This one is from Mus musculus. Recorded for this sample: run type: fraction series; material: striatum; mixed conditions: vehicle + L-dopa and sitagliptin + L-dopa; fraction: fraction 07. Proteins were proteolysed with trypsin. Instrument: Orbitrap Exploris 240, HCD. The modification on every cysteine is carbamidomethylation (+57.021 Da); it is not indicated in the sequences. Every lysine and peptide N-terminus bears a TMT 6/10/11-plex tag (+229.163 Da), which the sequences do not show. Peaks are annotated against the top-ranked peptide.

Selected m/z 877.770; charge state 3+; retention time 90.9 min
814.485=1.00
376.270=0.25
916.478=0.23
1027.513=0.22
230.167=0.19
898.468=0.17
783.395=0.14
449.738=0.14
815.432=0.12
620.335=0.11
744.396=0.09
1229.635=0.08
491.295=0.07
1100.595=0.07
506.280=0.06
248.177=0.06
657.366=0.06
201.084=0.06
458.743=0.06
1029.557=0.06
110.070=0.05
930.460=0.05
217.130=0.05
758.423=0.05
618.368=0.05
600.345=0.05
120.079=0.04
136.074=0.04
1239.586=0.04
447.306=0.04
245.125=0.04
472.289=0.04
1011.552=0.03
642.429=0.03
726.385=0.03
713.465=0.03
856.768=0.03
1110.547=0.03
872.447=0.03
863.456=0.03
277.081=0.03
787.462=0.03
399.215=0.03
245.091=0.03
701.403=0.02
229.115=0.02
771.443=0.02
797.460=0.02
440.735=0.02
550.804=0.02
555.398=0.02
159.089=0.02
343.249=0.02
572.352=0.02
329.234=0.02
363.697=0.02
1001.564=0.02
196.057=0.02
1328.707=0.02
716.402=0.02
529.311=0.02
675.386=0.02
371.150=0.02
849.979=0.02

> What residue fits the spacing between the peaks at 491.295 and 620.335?
They sit 129.040 apart, and that matches glutamate (E) (residue mass 129.043).

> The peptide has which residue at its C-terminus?
Lysine (K).

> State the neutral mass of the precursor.
The m/z less the proton mass (1.00728), all multiplied by 3, is 2630.288 Da.

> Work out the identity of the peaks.
376.270 [y1 +K], 491.295 [y2 +D], 620.335 [y3 +E], 783.395 [y4 +Y], 930.460 [y5 +F], 1027.513 [y6 +P], 343.249 [b1 +L], 472.289 [b2 +E], 529.311 [b3 +G], 600.345 [b4 +A], 657.366 [b5 +G], 744.396 [b6 +S], 815.432 [b7 +A], 916.478 [b8 +T], 1029.557 [b9 +I], 1100.595 [b10 +A], 1229.635 [b11 +E], 1328.707 [b12 +V], 1110.547 [y7-CH4SO], 1239.586 [y8-CH4SO], 726.385 [b6-H2O], 898.468 [b8-H2O], 1011.552 [b9-H2O], 572.352 [a4], 716.402 [a6], 1001.564 [a9], 201.084 [internal AE], 217.130 [internal PF-CO], 229.115 [internal EV], 245.091 [internal M[+15.9949]P], 245.125 [internal PF], 277.081 [internal EM[+15.9949]], 120.079 [F immonium], 136.074 [Y immonium], 230.167 [tag ion]

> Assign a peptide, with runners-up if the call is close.
LEGAGSATIAEVEM[+15.9949]PFYEDK [firm, 99%]

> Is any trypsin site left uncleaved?
Zero missed sites.